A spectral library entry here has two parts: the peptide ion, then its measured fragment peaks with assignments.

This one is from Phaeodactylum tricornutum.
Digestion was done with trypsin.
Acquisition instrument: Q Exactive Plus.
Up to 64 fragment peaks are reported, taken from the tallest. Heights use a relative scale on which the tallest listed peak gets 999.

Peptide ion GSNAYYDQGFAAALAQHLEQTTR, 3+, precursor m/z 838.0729
185.164|999
1083.549|397 y(9)
213.159|392
378.179|364
1410.724|348 y(13) 13C
884.454|326 y(7)
541.239|298
175.118|286 y(1)
725.360|273
747.386|268 y(6)
448.179|267 DQGF internal
1409.732|266 y(13)
1298.625|264
1012.510|258 y(8)
1297.623|256
242.148|255
330.138|254 b(4)
1196.641|248 y(10)
1267.668|226 y(11)
244.091|219
259.103|210 b(3)
854.422|208
543.240|207
1338.708|198 y(12)
1296.623|191
928.958|179 y(17)++
689.366|172
634.318|159 y(5)
655.330|155
302.145|153 a(4)
727.361|152
682.303|141
738.345|140
746.340|139
214.156|139
853.412|135
201.122|135
788.380|135
982.479|134
965.456|134
212.102|129
656.323|127
789.373|126
978.486|125
681.804|121
1210.596|121
218.149|120
863.437|118
226.118|117
691.314|117
1095.558|117
299.137|115
964.461|113
961.453|113
1092.534|112
794.368|112
654.325|112
186.086|112
1010.487|110 y(18)++
803.394|108
745.838|107
670.355|105
705.372|105 y(13)++
836.398|105
Match probability: 0.90

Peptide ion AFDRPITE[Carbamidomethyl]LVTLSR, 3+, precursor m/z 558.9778
476.281|999 y(4)
575.349|905 y(5)
120.081|620 immonium F
688.432|446 y(6)
159.076|416
987.486|370 b(8)
783.411|365 b(7)-H2O
191.117|322 a(2)
207.112|300
175.118|278 y(1)
728.907|276 y(12)++
375.233|213 y(3)
1072.573|203 a(9)
959.492|185 a(8)
801.421|164 b(7)
671.395|158 y(11)++
672.381|150 a(6)
490.239|149 b(4)
245.123|147 y(2)-NH3
262.150|137 y(2)
183.148|136 PI-CO internal
1100.570|134 b(9)
700.376|124 b(6)
874.495|105 y(7)
187.143|103 IT-CO internal
129.102|100
141.065|96
158.092|92 y(1)-NH3
235.107|83
201.123|79 VT internal
185.164|73 LV-CO internal
485.242|71 b(8)-H2O++
757.398|71
565.307|71
219.112|69 b(2)
255.107|67
557.339|66 y(5)-H2O
288.117|65 TE[Carbamidomethyl] internal
211.143|63 PI internal
494.248|62 b(8)++
215.138|60 IT internal
147.112|59
881.443|58
260.124|58 TE[Carbamidomethyl]-CO internal
136.075|58
1185.674|58 y(10)
336.693|57
975.543|55 y(8)
173.128|55 VT-CO internal
943.460|53
432.254|52
773.424|52 a(7)
218.150|51
358.207|51 y(3)-NH3
921.472|49
759.335|48
296.196|47
294.151|47 b(5)++
169.133|46
799.465|44
270.108|44 TE[Carbamidomethyl]-H2O internal
213.159|43 LV internal
712.374|43
459.257|43 y(4)-NH3
Match probability: 0.90